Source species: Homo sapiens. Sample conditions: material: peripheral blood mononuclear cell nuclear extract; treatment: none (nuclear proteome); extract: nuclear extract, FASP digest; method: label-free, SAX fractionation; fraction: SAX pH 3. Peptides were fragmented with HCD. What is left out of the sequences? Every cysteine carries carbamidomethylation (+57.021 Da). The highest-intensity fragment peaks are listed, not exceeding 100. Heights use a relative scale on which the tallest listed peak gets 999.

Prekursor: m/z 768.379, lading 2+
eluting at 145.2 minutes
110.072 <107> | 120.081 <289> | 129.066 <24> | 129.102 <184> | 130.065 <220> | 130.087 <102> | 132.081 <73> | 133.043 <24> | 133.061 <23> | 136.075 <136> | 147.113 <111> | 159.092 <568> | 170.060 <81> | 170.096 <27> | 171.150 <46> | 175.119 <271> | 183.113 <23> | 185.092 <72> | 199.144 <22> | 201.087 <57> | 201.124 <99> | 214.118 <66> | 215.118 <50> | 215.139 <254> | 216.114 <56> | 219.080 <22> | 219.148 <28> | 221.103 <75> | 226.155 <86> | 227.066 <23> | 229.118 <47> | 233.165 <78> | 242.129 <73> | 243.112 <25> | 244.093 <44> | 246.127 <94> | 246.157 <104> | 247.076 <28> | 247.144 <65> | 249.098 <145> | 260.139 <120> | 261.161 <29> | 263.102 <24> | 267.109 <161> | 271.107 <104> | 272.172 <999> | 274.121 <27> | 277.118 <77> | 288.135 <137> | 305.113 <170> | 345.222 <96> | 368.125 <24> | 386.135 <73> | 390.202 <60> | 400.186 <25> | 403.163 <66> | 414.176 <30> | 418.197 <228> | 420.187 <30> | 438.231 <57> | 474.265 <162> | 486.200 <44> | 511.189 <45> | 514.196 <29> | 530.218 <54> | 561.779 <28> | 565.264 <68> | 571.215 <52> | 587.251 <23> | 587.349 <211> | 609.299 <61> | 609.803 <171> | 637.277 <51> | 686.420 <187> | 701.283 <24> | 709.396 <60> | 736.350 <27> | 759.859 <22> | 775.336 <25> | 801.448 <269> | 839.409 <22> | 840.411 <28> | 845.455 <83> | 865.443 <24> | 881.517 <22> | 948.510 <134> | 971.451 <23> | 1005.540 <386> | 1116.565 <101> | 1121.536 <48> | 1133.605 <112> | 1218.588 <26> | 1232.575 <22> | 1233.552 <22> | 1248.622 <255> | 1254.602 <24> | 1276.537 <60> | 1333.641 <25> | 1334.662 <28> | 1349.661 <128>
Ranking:
#1 WTDQGFDVIEVAR (prob. 99%)
Modifications: none; Bond coverage: 12 of 12; Species: Homo sapiens; Measured neutral mass: 1534.743 Da
Matched peaks:
ion	m/z
imm F	120.081
imm W	159.092
y1	175.119
y2	246.157
a2	260.139
b2	288.135
y3	345.222
b3	403.163
y4	474.265
b4-NH3	514.196
b5-NH3	571.215
y5	587.349
y6	686.420
parent-NH3 2+	759.859
y7	801.448
y8	948.510
y9	1005.540
y10-NH3	1116.565
y10	1133.605
y11	1248.622
y12	1349.661